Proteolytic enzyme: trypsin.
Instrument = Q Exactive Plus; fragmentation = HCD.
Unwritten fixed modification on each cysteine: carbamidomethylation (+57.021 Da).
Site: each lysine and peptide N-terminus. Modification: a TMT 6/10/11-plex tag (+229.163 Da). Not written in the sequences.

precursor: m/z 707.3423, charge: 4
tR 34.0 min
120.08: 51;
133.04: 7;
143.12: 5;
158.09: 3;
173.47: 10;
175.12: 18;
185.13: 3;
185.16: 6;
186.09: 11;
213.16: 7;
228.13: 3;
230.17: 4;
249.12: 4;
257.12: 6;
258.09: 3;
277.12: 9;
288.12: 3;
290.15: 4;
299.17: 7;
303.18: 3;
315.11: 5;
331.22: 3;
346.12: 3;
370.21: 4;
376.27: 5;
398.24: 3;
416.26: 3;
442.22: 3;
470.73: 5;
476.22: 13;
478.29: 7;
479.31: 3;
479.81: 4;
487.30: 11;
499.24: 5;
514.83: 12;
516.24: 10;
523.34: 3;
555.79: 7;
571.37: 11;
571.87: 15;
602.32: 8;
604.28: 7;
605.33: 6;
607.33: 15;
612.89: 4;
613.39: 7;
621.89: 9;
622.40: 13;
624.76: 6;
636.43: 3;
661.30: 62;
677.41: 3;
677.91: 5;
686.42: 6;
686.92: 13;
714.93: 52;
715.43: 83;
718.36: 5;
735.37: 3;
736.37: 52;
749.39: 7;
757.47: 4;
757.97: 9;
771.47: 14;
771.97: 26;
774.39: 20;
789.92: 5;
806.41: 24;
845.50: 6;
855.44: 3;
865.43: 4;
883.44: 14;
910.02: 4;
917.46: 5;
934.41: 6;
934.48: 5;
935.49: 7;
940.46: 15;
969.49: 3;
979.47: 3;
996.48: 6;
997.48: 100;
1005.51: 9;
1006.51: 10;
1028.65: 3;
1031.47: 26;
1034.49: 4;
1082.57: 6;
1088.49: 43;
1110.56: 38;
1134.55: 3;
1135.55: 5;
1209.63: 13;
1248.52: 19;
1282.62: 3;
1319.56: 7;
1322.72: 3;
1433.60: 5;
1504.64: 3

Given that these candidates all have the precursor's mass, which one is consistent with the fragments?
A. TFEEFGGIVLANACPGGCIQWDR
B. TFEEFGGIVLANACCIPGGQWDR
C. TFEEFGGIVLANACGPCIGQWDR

The peptide is TFEEFGGIVLANACGPCIGQWDR (C).

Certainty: 0.99
Identified fragments:
997.48	b7
661.30	y5
736.37	b4
120.08	F immonium
1088.49	y9
1110.56	b8
1031.47	y8
774.39	y6
1248.52	y10
175.12	y1
940.46	b6
607.33	b3
883.44	b5
1209.63	b9
476.22	y3
186.09	AN internal
516.24	y8++
277.12	FE internal
299.17	LAN internal
1319.56	y11
604.28	y4
133.04	C(cam) immonium
213.16	IV internal
478.29	b2
257.12	ANA internal
934.41	y7
1082.57	a8
185.16	IV-CO internal
624.76	y10++
718.36	b4-H2O
315.11	CGP internal
1433.60	y12
290.15	y2
249.12	FE-CO internal
370.21	LANA internal
865.43	b5-H2O
230.17	tag ion
346.12	NAC internal
979.47	b7-H2O
1504.64	y13
969.49	a7
228.13	GGI internal
855.44	a5
158.09	y1-NH3
185.13	LA internal
258.09	PC internal
331.22	b1
398.24	VLAN internal
1322.72	b10